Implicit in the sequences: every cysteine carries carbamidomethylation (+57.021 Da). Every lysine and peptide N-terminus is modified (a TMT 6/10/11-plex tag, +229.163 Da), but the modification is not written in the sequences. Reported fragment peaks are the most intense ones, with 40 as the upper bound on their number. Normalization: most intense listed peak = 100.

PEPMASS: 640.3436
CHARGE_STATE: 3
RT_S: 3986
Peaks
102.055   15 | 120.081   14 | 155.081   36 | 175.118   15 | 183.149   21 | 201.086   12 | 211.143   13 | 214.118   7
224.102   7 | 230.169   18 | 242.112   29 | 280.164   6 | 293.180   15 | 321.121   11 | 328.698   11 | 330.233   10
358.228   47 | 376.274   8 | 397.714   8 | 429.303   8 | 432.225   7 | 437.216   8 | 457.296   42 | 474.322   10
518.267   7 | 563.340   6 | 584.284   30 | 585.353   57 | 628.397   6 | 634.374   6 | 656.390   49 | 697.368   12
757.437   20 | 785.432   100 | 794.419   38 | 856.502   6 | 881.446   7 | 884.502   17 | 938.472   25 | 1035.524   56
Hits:
1) QVQAEVPGSPIFVM[+31.9898]R, 0.90
Formula: C82[13C]4H140N21[15N]O25S | Explained intensity: 92% | Cleavages seen: 13 of 14 | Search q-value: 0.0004 | Protein match: Acetyl-CoA carboxylase 1 (Acaca, Q5SWU9) | Taxon: Mus musculus
Marked peaks: 102.055 = Imm-E; 120.081 = Imm-F; 155.081 = internal-PG; 175.118 = y1; 183.149 = internal-PI-CO; 201.086 = internal-AE; 211.143 = internal-PI; 224.102 = internal-PGS-H2O; 230.169 = cleaved tag; 242.112 = internal-PGS; 321.121 = y2-NH3; 330.233 = a1; 358.228 = b1; 397.714 = y6^2; 429.303 = a2; 432.225 = y7-H2O^2; 437.216 = y3; 457.296 = b2; 518.267 = y9^2; 584.284 = y4; 585.353 = b3; 628.397 = a4; 656.390 = b4; 697.368 = y5; 757.437 = a5; 785.432 = b5; 794.419 = y6; 856.502 = a6; 881.446 = y7; 884.502 = b6; 938.472 = y8; 1035.524 = y9

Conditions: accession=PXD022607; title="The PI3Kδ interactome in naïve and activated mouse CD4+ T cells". Material from Mus musculus was analysed. Recorded for this sample: material: CD4+ T cell blasts; extract: streptavidin affinity purification; mixed: p110δ-AviTag vs control pull-down, unstimulated vs TCR-stimulated. enzyme=trypsin. Instrument: Q Exactive Plus, HCD.